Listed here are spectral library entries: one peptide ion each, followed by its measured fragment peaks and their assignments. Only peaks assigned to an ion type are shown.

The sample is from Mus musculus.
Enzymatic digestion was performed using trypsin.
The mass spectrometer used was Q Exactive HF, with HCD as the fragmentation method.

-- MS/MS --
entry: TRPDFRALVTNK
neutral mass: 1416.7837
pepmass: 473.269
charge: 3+
Mass	relative abundance %	ion
120.081	13	imm(F)
129.102	92	y1-H2O
130.086	35	y1-NH3
147.113	44	y1
241.129	28	b2-NH3
244.129	10	y2-NH3
258.157	14	b2
261.156	13	y2
387.205	9	b6^2+
422.726	6	b7^2+
466.274	12	y8-NH3^2+
470.235	100	b4
479.267	25	b8^2+
488.296	7	internal FRAL
528.801	24	b9^2+
570.319	17	b10-H2O^2+
579.326	23	b10^2+
627.833	7	b11-NH3^2+
636.347	30	b11^2+
Chance of being right: 99%

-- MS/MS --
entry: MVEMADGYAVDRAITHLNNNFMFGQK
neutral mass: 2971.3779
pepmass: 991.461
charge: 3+
Mass	relative abundance %	ion
101.071	9	imm(Q)
104.053	17	imm(M)
110.072	18	imm(H)
120.081	18	imm(F)
129.102	29	y1-H2O
130.087	16	y1-NH3
136.076	13	imm(Y)
147.113	24	y1
201.124	13	internal VE-CO
203.121	100	a2
229.120	10	internal VE
231.116	54	b2
332.194	13	y3
360.158	51	b3
479.265	18	y4
610.304	10	y5
872.412	14	b16-NH3^2+
895.960	9	y15^2+
985.467	9	y8
1099.497	14	y9
1140.069	13	y20-NH3^2+
1148.573	35	y20^2+
1206.070	23	y21^2+
1212.588	12	y10
1241.592	22	y22^2+
1242.098	37	y22^2+ isotope
1298.604	13	y23-NH3^2+
1307.123	23	y23^2+
1349.652	13	y11
1363.132	17	y24-NH3^2+
1371.648	25	y24^2+
Chance of being right: 99%